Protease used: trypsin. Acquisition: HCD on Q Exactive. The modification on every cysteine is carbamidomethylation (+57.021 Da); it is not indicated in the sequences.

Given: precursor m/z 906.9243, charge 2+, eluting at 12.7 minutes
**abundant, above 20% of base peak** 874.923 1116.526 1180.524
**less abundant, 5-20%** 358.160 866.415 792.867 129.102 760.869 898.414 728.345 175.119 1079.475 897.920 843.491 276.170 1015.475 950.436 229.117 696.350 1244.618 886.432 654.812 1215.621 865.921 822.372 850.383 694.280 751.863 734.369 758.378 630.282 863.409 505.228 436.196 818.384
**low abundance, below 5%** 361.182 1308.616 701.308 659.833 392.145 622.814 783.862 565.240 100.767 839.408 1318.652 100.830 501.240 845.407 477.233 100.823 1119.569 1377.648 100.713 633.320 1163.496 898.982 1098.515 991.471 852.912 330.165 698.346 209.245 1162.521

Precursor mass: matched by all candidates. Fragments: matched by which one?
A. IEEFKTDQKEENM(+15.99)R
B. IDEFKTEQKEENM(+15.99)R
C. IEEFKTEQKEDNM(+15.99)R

Option B, IDEFKTEQKEENM(+15.99)R. Count the b and y ions that match: 11 for A, 22 for B and 4 for C.

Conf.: very high, 99%
Explained peaks:
175.119: y1
436.196: y3
565.240: y4
694.280: y5
822.372: y6
950.436: y7
1079.475: y8
1180.524: y9
1308.616: y10
654.812: y10^2+
728.345: y11^2+
792.867: y12^2+
850.383: y13^2+
229.117: b2
358.160: b3
505.228: b4
633.320: b5
734.369: b6
863.409: b7
991.471: b8
1119.569: b9
1377.648: b11
501.240: y4-CH4SO
630.282: y5-CH4SO
758.378: y6-CH4SO
886.432: y7-CH4SO
1015.475: y8-CH4SO
1116.526: y9-CH4SO
1162.521: y9-H2O
1163.496: y9-NH3
1244.618: y10-CH4SO
622.814: y10-CH4SO^2+
696.350: y11-CH4SO^2+
760.869: y12-CH4SO^2+
783.862: y12-H2O^2+
818.384: y13-CH4SO^2+
845.407: b7-H2O
330.165: a3
477.233: a4
874.923: p-CH4SO^2+
897.920: p-H2O^2+
898.414: p-NH3^2+
392.145: internal DEF